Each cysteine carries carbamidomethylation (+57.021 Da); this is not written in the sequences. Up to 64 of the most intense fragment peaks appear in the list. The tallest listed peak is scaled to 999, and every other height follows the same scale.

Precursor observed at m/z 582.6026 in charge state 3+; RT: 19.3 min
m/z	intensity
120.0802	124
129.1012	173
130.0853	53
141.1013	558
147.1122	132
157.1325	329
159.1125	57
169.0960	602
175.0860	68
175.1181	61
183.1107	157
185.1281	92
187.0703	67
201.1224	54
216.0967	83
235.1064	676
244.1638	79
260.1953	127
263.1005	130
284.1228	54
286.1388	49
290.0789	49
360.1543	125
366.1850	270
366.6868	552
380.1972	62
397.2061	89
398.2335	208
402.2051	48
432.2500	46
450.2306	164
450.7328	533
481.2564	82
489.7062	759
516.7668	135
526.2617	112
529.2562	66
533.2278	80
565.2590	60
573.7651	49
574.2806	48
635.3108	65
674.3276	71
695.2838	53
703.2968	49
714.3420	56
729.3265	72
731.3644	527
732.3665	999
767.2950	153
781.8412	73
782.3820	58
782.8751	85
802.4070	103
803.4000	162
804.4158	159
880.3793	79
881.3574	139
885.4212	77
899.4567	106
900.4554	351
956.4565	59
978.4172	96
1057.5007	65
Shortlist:
1) ALSQCETAGVCHGDLK - 0.90
Intensity explained: 12%; Bond coverage: 7 of 15; Protein: non-specific serine/threonine protein kinase (vps-15, Q23669); Protein positions: 133-148; Taxon: Caenorhabditis elegans; Measured neutral mass: 1744.786 Da
Ions assigned:
m/z 129.1012: y1-H2O
m/z 130.0853: y1-NH3
m/z 147.1122: y1
m/z 157.1325: a2
m/z 185.1281: b2
m/z 244.1638: a3
m/z 260.1953: y2
m/z 529.2562: y10++
m/z 729.3265: y6
m/z 885.4212: y8
m/z 956.4565: y9
m/z 1057.5007: y10

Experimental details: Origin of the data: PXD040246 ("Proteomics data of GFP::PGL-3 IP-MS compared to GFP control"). The sample was prepared from Caenorhabditis elegans. Recorded for this sample: material: embryos; treatment: heat stress (26 °C); extract: GFP-Trap immunoprecipitation. Proteins were digested with trypsin. Mass spectrometer: Orbitrap Exploris 480. Fragmentation method: HCD.